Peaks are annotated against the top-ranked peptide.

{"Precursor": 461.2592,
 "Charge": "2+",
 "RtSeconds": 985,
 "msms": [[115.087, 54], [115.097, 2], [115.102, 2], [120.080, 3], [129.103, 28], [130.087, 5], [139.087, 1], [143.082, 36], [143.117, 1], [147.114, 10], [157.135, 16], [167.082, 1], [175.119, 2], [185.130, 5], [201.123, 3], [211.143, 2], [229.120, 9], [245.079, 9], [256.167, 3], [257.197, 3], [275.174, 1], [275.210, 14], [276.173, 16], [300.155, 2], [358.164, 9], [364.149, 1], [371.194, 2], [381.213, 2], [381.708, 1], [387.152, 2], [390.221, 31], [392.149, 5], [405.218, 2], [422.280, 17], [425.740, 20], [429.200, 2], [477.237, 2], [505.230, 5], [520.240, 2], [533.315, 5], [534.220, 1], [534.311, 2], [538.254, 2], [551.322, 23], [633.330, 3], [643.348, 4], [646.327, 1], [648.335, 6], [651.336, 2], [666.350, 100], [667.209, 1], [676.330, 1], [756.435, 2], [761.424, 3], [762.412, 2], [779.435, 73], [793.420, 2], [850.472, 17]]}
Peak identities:
147.11: y1 +K
275.21: y2 +K
422.28: y3 +F
551.32: y4 +E
666.35: y5 +D
779.44: y6 +I
390.22: y6 2+
850.47: y7 +A
425.74: y7 2+
143.08: b2 +AA
256.17: b3 +I
371.19: b4 +D
129.10: y1-H2O
130.09: y1-NH3
257.20: y2-H2O
533.32: y4-H2O
648.34: y5-H2O
761.42: y6-H2O
762.41: y6-NH3
381.21: y6-H2O 2+
381.71: y6-NH3 2+
115.09: a2
157.14: int(AI-CO)
185.13: int(AI)
201.12: int(ID-CO)
229.12: int(ID)
245.08: int(DE)
276.17: int(FK)
300.16: int(AID)
358.16: int(IDE)
392.15: int(DEF)
405.22: int(EFK)
429.20: int(AIDE)
505.23: int(IDEF)
520.24: int(DEFK)
120.08: immonium F
Match: AAIDEFKK (prob. 99%)
Modified residues: none | Elemental formula: C42H68N10O13 | Explained intensity: 93% | Termini: one end was not made by the enzyme

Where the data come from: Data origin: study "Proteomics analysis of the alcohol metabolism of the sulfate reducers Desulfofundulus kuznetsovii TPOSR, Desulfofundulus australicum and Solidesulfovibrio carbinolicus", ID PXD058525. Conditions of this sample: material: cells; genotype: wild type; treatment: electron donor: ethanol; dose: 20 mM; medium: sulfate basal medium with cobalt and vitamin B12; time: mid-exponential phase. Proteolysis was carried out with trypsin. Note that the data were acquired on Orbitrap Exploris 480 with HCD fragmentation.